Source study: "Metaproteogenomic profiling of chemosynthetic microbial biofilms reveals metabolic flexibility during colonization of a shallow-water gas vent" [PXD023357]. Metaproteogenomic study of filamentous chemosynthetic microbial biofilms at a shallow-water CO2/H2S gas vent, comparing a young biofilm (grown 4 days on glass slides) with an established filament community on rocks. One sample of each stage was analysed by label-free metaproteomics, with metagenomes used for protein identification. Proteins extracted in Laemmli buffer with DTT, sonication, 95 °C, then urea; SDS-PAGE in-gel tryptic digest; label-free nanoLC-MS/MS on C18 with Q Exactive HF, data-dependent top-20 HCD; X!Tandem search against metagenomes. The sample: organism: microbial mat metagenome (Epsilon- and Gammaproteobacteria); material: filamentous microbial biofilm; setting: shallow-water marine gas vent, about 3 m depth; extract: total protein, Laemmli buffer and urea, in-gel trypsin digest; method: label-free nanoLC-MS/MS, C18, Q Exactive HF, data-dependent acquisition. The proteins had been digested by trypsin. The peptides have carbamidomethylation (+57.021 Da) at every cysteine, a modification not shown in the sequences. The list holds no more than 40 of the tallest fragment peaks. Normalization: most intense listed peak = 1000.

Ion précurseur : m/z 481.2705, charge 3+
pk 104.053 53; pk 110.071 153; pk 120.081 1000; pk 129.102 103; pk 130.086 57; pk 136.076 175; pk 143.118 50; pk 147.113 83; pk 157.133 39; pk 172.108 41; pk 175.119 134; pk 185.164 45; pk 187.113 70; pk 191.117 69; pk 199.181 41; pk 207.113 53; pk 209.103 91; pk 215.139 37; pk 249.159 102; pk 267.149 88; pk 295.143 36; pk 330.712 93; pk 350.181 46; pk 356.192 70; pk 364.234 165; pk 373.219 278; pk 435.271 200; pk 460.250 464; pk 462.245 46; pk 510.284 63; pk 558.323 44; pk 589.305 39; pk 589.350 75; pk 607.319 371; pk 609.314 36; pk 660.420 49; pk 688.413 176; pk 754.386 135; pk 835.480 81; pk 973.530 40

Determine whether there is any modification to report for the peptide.
No reportable modification.

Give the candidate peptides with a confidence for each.
LLHAPGVFFSPTR
Confidence: very strong

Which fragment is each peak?
m/z 175.119: y1 +R
m/z 373.219: y3 +PT
m/z 187.113: y3^2
m/z 460.250: y4 +S
m/z 607.319: y5 +F
m/z 754.386: y6 +F
m/z 364.234: b3 +LLH
m/z 435.271: b4 +A
m/z 589.350: b6 +PG
m/z 688.413: b7 +V
m/z 835.480: b8 +F
m/z 356.192: y3-NH3
m/z 589.305: y5-H2O
m/z 199.181: a2
m/z 660.420: a7
m/z 209.103: int(HA)
m/z 267.149: int(FF-CO)
m/z 295.143: int(FF)
m/z 110.071: H immonium
m/z 120.081: F immonium

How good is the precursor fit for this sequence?
Calculated m/z: 481.2699; error: +1.3 ppm.

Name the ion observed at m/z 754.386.
Peak m/z 754.386 -> y6: the last 6 residues (FFSPTR), charge 1+.